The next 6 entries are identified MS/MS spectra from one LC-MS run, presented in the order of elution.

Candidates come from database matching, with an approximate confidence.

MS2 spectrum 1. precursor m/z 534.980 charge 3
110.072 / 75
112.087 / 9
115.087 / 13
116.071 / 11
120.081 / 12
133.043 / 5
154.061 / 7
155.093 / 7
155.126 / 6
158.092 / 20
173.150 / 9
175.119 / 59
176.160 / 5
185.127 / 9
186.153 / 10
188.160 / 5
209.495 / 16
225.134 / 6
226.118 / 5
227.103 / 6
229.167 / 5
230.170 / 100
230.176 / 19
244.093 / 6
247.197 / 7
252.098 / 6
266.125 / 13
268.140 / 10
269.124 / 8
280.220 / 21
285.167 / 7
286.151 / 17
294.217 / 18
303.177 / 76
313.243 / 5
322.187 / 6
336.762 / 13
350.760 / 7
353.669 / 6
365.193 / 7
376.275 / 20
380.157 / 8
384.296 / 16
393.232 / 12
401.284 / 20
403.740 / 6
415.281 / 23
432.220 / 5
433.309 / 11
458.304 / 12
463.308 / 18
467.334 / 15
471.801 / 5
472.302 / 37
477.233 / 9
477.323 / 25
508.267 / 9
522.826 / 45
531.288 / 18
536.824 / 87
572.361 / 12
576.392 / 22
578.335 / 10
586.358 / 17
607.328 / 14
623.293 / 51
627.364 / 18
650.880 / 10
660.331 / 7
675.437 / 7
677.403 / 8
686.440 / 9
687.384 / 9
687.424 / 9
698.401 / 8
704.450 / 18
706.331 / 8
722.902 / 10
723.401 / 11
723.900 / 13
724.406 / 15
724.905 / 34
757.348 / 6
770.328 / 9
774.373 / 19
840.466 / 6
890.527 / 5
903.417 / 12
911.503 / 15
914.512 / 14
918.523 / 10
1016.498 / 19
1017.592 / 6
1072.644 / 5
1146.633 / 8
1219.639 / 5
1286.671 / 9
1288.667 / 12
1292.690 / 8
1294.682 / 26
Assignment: [+229.1629]-K[+229.1629]LENEVEQR
Chance of being right: 0.99
Matched peaks: 230.17 [tag ion], 536.82 [b5 2+], 303.18 [y2], 175.12 [y1], 472.30 [b4 2+], 415.28 [b3 2+], 158.09 [y1-NH3], 774.37 [y6], 1016.50 [y8], 531.29 [y4], 294.22 [b1 2+], 586.36 [b6 2+], 286.15 [y2-NH3], 903.42 [y7], 650.88 [b7 2+], 112.09 [imm. R-NH3], 285.17 [y2-H2O], 660.33 [y5], 350.76 [b2 2+], 757.35 [y6-NH3], 432.22 [y3], 1072.64 [b5]

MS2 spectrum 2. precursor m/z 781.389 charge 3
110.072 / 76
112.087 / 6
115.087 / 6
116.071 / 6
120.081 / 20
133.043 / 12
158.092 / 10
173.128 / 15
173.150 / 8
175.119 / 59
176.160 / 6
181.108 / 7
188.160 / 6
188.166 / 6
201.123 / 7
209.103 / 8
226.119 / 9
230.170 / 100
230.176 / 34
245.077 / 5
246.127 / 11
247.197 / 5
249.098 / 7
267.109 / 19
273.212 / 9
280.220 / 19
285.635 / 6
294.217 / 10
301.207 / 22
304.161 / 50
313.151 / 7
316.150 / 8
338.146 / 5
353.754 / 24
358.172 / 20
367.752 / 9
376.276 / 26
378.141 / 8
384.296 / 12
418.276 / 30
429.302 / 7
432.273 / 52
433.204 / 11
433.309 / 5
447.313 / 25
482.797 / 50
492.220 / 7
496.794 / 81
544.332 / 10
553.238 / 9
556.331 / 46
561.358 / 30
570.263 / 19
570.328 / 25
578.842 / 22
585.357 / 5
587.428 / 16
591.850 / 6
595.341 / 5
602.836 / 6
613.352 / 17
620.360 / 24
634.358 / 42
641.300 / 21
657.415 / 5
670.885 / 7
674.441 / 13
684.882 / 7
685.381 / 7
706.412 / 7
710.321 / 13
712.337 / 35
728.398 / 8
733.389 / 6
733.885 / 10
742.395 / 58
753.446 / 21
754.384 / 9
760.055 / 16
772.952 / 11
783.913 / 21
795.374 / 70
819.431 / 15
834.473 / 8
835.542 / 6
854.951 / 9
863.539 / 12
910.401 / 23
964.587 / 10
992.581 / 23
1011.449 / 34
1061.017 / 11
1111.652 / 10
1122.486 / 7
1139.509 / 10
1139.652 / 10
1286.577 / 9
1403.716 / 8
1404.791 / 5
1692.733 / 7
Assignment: [+229.1629]-K[+229.1629]FEEFQTDM[+15.9949]AAHEER
Chance of being right: 0.99
Matched peaks: 230.17 [tag ion], 496.79 [b4 2+], 110.07 [imm. H], 795.37 [y7-CH4SO], 175.12 [y1], 742.40 [b8 2+], 432.27 [b3 2+], 304.16 [y2], 634.36 [b6 2+], 712.34 [y6], 1011.45 [y9-CH4SO], 570.33 [b5 2+], 910.40 [y8-CH4SO], 992.58 [b4], 641.30 [y5], 120.08 [imm. F], 570.26 [y4], 760.06 [parent-CH4SO 3+], 587.43 [b1], 863.54 [b3], 433.20 [y3], 294.22 [b1 2+], 1139.65 [b5], 964.59 [a4], 733.89 [b8-NH3 2+], 1111.65 [a5], 1139.51 [y10-CH4SO], 158.09 [y1-NH3], 1286.58 [y11-CH4SO], 367.75 [b2 2+], 553.24 [y4-NH3], 685.38 [b7 2+ isotope], 684.88 [b7 2+], 733.39 [b8-H2O 2+], 112.09 [imm. R-NH3], 285.64 [y4 2+], 835.54 [a3], 338.15 [internal AHE]

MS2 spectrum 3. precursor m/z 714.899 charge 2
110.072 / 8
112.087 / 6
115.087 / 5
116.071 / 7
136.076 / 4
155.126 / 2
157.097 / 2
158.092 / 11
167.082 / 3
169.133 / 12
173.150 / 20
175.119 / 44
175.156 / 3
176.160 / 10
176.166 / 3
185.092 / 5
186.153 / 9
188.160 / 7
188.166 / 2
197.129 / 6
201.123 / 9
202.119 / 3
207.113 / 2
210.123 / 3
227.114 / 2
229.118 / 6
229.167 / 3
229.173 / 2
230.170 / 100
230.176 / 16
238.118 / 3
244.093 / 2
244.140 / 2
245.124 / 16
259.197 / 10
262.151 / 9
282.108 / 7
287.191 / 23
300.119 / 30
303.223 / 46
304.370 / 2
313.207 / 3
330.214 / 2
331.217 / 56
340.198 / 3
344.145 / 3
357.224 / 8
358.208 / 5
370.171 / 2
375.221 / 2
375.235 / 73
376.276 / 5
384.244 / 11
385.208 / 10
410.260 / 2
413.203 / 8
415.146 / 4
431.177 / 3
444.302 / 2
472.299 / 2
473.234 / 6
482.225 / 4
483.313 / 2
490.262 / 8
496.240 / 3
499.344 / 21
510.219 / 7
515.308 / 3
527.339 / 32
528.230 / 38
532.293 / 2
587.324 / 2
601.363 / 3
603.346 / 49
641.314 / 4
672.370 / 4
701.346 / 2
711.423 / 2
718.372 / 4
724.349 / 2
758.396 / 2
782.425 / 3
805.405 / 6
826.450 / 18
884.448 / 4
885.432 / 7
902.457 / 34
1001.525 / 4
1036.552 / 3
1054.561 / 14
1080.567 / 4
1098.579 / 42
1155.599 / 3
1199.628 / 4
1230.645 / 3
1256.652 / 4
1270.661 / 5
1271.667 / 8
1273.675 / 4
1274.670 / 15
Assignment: [+229.1629]-TPVPSDIDISR
Chance of being right: 0.99
Matched peaks: 230.17 [tag ion], 375.24 [y3], 331.22 [b1], 603.35 [y5], 303.22 [a1], 175.12 [y1], 1098.58 [y10], 528.23 [internal PSDID], 902.46 [y8], 527.34 [b3], 300.12 [internal PSD], 499.34 [a3], 826.45 [b6], 245.12 [y2-NH3], 1054.56 [b8], 169.13 [internal PV-CO], 158.09 [y1-NH3], 262.15 [y2], 201.12 [internal IS], 490.26 [y4], 413.20 [internal PSDI], 357.22 [y3-H2O], 885.43 [y8-NH3], 282.11 [internal PSD-H2O], 805.41 [y7], 229.12 [internal DI], 197.13 [internal PV], 473.23 [y4-NH3], 112.09 [imm. R-NH3], 185.09 [internal PS], 358.21 [y3-NH3], 718.37 [y6], 641.31 [internal PSDIDI], 1001.53 [y9], 884.45 [y8-H2O], 1080.57 [y10-H2O], 167.08 [internal PS-H2O], 431.18 [internal SDID], 496.24 [internal PVPSD], 344.15 [internal DID], 1036.55 [b8-H2O], 157.10 [internal PS-CO], 711.42 [b5], 244.14 [y2-H2O], 410.26 [b2-H2O], 701.35 [y6-NH3]

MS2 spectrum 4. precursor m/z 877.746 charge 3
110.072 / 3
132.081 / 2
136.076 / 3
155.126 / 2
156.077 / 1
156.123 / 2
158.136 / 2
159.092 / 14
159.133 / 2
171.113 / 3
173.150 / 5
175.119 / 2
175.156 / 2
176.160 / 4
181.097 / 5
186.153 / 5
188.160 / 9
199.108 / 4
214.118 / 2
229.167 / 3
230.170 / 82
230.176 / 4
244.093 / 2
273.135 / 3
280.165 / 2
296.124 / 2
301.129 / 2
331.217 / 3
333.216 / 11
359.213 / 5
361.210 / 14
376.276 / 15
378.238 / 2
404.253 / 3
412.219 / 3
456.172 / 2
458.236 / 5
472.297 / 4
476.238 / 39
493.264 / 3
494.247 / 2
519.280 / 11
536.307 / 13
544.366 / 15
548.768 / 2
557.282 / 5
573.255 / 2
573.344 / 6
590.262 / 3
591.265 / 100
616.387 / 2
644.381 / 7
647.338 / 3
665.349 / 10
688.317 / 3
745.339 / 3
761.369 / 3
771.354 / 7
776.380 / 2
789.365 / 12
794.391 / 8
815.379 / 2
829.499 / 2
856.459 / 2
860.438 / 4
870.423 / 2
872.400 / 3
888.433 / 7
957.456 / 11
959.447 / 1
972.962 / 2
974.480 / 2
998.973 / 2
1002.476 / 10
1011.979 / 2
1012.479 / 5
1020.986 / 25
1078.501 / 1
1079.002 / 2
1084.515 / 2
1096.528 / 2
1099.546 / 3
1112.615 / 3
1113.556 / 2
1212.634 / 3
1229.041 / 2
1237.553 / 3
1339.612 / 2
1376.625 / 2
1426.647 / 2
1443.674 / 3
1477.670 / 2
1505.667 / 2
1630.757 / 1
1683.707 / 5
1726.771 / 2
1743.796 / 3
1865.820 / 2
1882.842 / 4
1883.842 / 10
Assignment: [+229.1629]-MDDPTVNWSNERYEEC[+57.0215]K[+229.1629]
Chance of being right: 0.99
Matched peaks: 591.27 [b3], 230.17 [tag ion], 476.24 [b2], 1020.99 [y14 2+], 376.28 [y1], 159.09 [imm. W], 361.21 [b1], 536.31 [y2], 789.37 [b5], 519.28 [y2-NH3], 957.46 [y5], 333.22 [a1], 1002.48 [b7], 665.35 [y3], 794.39 [y4], 888.43 [b6], 771.35 [b5-H2O], 1012.48 [y14-NH3 2+], 557.28 [y6 2+], 181.10 [internal PT-H2O], 860.44 [a6], 199.11 [internal PT], 171.11 [internal PT-CO], 136.08 [imm. Y], 761.37 [a5], 872.40 [y11 2+], 647.34 [y3-H2O], 1743.80 [y11], 273.14 [internal NW-CO], 1443.67 [y9], 688.32 [b4], 412.22 [internal PTVN], 1096.53 [y6-NH3], 776.38 [y4-H2O], 1079.00 [y15 2+ isotope], 573.26 [b3-H2O], 548.77 [y6-NH3 2+], 1426.65 [y9-NH3], 1011.98 [y14-H2O 2+], 1339.61 [y8-NH3], 301.13 [internal NW], 815.38 [y10 2+], 974.48 [a7], 1726.77 [y11-NH3], 214.12 [internal VN], 870.42 [b6-H2O], 1113.56 [y6], 244.09 [internal NE], 1078.50 [y15 2+]
Looks chimeric with: [+229.1629]-ELTAPDENIPAK[+229.1629] (2+), giving 472.30 [b2], 544.37 [y3], 573.34 [b3], 644.38 [b4], 856.46 [b6], 1099.55 [b8], 1112.62 [y8], 1212.63 [b9]

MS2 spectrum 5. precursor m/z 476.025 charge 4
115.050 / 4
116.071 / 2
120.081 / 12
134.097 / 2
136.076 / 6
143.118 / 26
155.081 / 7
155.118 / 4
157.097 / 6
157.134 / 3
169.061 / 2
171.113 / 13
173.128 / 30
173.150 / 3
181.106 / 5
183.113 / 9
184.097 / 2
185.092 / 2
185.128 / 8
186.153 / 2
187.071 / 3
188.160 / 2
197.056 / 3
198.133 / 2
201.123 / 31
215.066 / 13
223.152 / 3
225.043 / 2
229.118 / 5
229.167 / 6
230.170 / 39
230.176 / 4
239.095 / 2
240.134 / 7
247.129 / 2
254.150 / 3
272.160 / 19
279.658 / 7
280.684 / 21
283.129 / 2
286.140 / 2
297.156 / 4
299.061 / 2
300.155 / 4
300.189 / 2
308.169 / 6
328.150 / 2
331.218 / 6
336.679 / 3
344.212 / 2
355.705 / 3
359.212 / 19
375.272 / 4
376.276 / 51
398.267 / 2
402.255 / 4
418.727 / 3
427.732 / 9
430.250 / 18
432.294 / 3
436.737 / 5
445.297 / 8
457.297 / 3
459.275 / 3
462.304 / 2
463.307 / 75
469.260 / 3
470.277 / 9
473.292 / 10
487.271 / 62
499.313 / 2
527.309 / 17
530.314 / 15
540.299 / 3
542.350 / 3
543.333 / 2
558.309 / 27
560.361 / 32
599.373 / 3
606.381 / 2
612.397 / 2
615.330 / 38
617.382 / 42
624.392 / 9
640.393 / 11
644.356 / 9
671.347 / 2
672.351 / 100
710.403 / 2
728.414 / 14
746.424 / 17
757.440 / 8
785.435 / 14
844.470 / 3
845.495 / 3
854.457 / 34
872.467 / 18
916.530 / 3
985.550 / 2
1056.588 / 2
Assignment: [+229.1629]-EAGAGGLSIAVEGPSK[+229.1629]
Chance of being right: 0.99
Matched peaks: 672.35 [b6], 463.31 [y2], 487.27 [b3], 376.28 [y1], 617.38 [y4], 230.17 [tag ion], 615.33 [b5], 854.46 [b8-H2O], 560.36 [y3], 201.12 [internal LS], 173.13 [internal LS-CO], 558.31 [b4], 143.12 [internal GL-CO], 280.68 [y3 2+], 359.21 [b1], 272.16 [internal SIA], 430.25 [b2], 872.47 [b8], 746.42 [y5], 530.31 [a4], 785.44 [b7], 728.41 [y5-H2O], 171.11 [internal GL], 644.36 [a6], 183.11 [internal LS-H2O], 445.30 [y2-H2O], 185.13 [internal IA], 757.44 [a7], 155.08 [internal GP], 157.10 [internal PS-CO], 331.22 [a1], 229.12 [internal VE], 402.26 [a2], 115.05 [internal GG], 300.16 [internal AVE], 254.15 [internal SIA-H2O], 599.37 [y4-H2O], 469.26 [b3-H2O], 542.35 [y3-H2O], 459.28 [a3], 845.50 [y6], 157.13 [internal IA-CO], 223.15 [y2-H2O 2+], 844.47 [a8], 540.30 [b4-H2O], 916.53 [y7], 187.07 [internal EG], 185.09 [internal PS], 300.19 [y4-H2O 2+], 543.33 [y3-NH3], 169.06 [internal EG-H2O], 286.14 [internal VEG], 1056.59 [b10], 985.55 [b9]

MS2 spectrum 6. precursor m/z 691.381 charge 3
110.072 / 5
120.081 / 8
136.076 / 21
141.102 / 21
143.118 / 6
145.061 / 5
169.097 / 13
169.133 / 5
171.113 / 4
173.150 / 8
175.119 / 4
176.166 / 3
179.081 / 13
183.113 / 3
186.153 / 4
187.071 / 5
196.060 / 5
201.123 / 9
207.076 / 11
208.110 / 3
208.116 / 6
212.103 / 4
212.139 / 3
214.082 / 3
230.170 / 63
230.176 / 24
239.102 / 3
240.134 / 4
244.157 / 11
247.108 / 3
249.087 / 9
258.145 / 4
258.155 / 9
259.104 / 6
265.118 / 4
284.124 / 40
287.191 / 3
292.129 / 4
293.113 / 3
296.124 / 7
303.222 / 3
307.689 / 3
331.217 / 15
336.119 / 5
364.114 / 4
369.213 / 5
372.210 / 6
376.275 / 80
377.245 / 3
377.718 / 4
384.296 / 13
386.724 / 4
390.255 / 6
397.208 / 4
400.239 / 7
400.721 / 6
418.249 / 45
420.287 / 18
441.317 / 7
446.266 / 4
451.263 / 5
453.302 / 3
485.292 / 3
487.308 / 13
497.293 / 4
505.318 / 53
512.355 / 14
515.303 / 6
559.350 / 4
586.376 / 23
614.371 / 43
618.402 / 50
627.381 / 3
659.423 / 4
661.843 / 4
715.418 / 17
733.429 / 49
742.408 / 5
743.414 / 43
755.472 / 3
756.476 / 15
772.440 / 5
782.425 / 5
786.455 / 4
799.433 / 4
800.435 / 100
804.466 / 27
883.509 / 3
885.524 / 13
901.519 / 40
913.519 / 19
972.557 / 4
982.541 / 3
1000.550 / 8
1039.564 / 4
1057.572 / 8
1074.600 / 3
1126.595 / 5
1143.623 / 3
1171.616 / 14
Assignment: [+229.1629]-TSPVEGLSGNPADLEK[+229.1629]
Chance of being right: 0.99
Matched peaks: 800.44 [b6], 376.28 [y1], 230.17 [tag ion], 505.32 [y2], 618.40 [y3], 733.43 [y4], 418.25 [b2], 614.37 [b4], 743.41 [b5], 901.52 [y6], 284.12 [internal PAD], 804.47 [y5], 586.38 [a4], 141.10 [internal PA-CO], 913.52 [b7], 715.42 [y4-H2O], 331.22 [b1], 1171.62 [b10], 169.10 [internal PA], 885.52 [a7], 487.31 [a3], 244.16 [y2-H2O 2+], 201.12 [internal LS], 1000.55 [b8], 1057.57 [b9], 400.24 [b2-H2O], 390.26 [a2], 259.10 [internal SGN], 143.12 [internal GL-CO], 515.30 [b3], 187.07 [internal EG], 451.26 [y6 2+], 772.44 [a6], 782.43 [b6-H2O], 145.06 [internal SG], 240.13 [internal GLS-H2O], 171.11 [internal GL], 786.46 [y5-H2O], 212.10 [internal NP], 258.15 [internal GLS], 972.56 [a8], 397.21 [internal PADL], 1039.56 [b9-H2O], 497.29 [b3-H2O], 982.54 [b8-H2O], 883.51 [y6-H2O], 183.11 [internal LS-H2O], 303.22 [a1], 1143.62 [a10]

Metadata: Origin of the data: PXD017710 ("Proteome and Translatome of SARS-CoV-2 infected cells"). Sample organism: Homo sapiens. The sample: run type: fraction series; material: cells; fraction: 3. Protease for the digest: trypsin. Fragmentation by HCD; spectra measured on Q Exactive HF.